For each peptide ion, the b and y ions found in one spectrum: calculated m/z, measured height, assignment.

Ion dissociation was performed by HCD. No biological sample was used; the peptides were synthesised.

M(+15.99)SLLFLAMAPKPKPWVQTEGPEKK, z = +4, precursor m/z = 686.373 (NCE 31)
	147.113 (30) = y1
	235.075 (65) = b2
	275.208 (24) = y2
	348.159 (56) = b3
	461.243 (7) = b4
	558.325 (19) = y5
	583.661 (14) = y15 3+
	601.314 (7) = y10 2+
	607.340 (11) = y16 3+
	608.311 (7) = b5
	649.841 (23) = y11 2+
	651.021 (12) = y17 3+
	674.700 (26) = y18 3+
	686.042 (45) = b18 3+
	687.367 (26) = y6
	712.394 (56) = y19 3+
	761.417 (100) = y20 3+
	762.414 (47) = y13 2+
	788.415 (24) = y7
	792.432 (13) = b7
	799.112 (80) = y21 3+
	836.806 (37) = y22 3+
	865.817 (16) = y23 3+
	874.988 (61) = y15 2+
	910.507 (28) = y16 2+
	916.473 (33) = y8
	976.027 (31) = y17 2+
	1011.546 (38) = y18 2+
	1068.088 (26) = y19 2+
	1141.622 (16) = y20 2+
	1298.674 (10) = y11
	1298.687 (10) = b23 2+

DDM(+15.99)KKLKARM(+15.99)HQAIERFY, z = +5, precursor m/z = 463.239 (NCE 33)
	182.081 (60) = y1
	231.061 (10) = b2
	329.150 (8) = y2
	364.192 (6) = y5 2+
	438.236 (3) = b7 2+
	462.904 (41) = b11 3+
	485.251 (31) = y3
	505.590 (21) = b12 3+
	529.269 (24) = b13 3+
	560.300 (3) = y13 3+
	614.293 (100) = y4
	693.853 (8) = b11 2+
	727.377 (36) = y5
	798.414 (13) = y6

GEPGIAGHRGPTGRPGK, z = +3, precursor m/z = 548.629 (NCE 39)
	147.113 (16) = y1
	187.071 (10) = b2
	301.187 (7) = y3
	560.310 (25) = y11 2+
	595.829 (71) = y12 2+
	652.371 (16) = y13 2+
	680.881 (100) = y14 2+
	719.347 (7) = b8
	729.408 (58) = y15 2+
	769.432 (7) = y8

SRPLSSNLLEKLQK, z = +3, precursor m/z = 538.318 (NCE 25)
	147.113 (34) = y1
	244.140 (11) = b2
	258.679 (7) = y4 2+
	271.158 (2) = b5 2+
	275.171 (8) = y2
	314.674 (2) = b6 2+
	323.200 (7) = y5 2+
	371.696 (27) = b7 2+
	379.742 (23) = y6 2+
	388.255 (16) = y3
	428.238 (54) = b8 2+
	436.284 (17) = y7 2+
	454.277 (11) = b4
	484.780 (13) = b9 2+
	493.306 (10) = y8 2+
	516.350 (19) = y4
	536.822 (8) = y9 2+
	541.309 (17) = b5
	549.301 (7) = b10 2+
	613.349 (4) = b11 2+
	628.341 (19) = b6
	645.393 (88) = y5
	669.891 (21) = b12 2+
	685.406 (26) = y12 2+
	733.920 (30) = b13 2+
	742.384 (98) = b7
	758.477 (100) = y6
	855.468 (58) = b8
	871.561 (13) = y7
	968.552 (11) = b9
	1097.595 (11) = b10

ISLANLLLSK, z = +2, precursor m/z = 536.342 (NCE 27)
	147.113 (6) = y1
	201.123 (59) = b2
	234.145 (15) = y2
	314.207 (7) = b3
	347.229 (15) = y3
	385.245 (2) = b4
	436.284 (21) = y8 2+
	460.313 (12) = y4
	479.800 (6) = y9 2+
	573.397 (10) = y5
	612.372 (5) = b6
	687.440 (34) = y6
	725.456 (4) = b7
	758.477 (73) = y7
	871.561 (91) = y8
	958.593 (100) = y9